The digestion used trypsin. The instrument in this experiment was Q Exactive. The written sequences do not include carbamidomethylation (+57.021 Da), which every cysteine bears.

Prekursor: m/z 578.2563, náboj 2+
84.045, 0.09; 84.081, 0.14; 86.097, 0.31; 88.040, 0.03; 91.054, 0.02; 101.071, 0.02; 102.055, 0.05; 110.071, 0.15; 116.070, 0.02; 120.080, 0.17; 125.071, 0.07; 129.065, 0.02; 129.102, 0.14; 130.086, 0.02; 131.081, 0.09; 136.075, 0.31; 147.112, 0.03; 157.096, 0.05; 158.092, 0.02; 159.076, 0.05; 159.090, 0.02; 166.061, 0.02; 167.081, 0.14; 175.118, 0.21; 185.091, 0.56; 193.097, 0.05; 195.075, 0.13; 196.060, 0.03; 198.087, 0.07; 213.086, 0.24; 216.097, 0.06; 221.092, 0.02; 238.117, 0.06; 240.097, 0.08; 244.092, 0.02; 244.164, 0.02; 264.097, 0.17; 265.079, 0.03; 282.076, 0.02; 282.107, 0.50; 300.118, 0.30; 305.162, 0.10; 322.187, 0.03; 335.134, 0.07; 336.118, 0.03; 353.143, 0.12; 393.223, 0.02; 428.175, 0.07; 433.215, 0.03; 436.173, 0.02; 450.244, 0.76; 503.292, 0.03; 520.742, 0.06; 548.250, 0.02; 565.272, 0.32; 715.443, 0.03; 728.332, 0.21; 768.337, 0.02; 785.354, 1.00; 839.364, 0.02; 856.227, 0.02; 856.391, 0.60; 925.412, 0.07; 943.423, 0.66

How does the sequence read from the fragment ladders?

At charge 2+, a precursor m/z of 578.2563 gives a neutral mass of 1154.498 Da.

y series | from C-terminus | start H2O + H+ (19.018):
y1 175.118: +156.100 = R
y2 322.187: +147.069 = F
y3 393.223: +71.036 = A
y4 450.244: +57.021 = G
y5 565.272: +115.028 = D
y6 728.332: +163.060 = Y
y7 785.354: +57.022 = G
y8 856.391: +71.037 = A
y9 943.423: +87.032 = S
How far from the last y ion to MH+? 212.08 = maybe D + P; order not shown

For the b series, read from the N-terminus and start from a proton (1.007):
b2 213.086: +212.079 = maybe D + P; order not shown
b3 300.118: +87.032 = S
b ion 428.175: +128.057 = maybe Q, or A + G; order not shown

What the steps support is <212.079>SAGYDGAFR; they leave the rest open.

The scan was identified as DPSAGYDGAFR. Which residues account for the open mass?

Gap 212.079 -> DP (212.080)
Calculated mass 1154.499 Da; observed 1154.498 Da.

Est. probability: 0.99
Marked peaks:
a_1 88.040
AG-28 internal 101.071
Imm-F 120.080
AG internal 129.065
SA-28 internal 131.081
Imm-Y 136.075
y_1-17 158.092
SA internal 159.076
y_1 175.118
a_2 185.091
GY-28 internal 193.097
b_2-18 195.075
SAG-18 internal 198.087
b_2 213.086
SAG internal 216.097
GY internal 221.092
DGA internal 244.092
b_3-18 282.107
b_3 300.118
y_2-17 305.162
y_2 322.187
GYD internal 336.118
b_4-18 353.143
y_3 393.223
b_5 428.175
y_4-17 433.215
y_4 450.244
y_10^2 520.742
y_5 565.272
y_6 728.332
y_7 785.354
y_8-17 839.364
y_8 856.391
y_9-18 925.412
y_9 943.423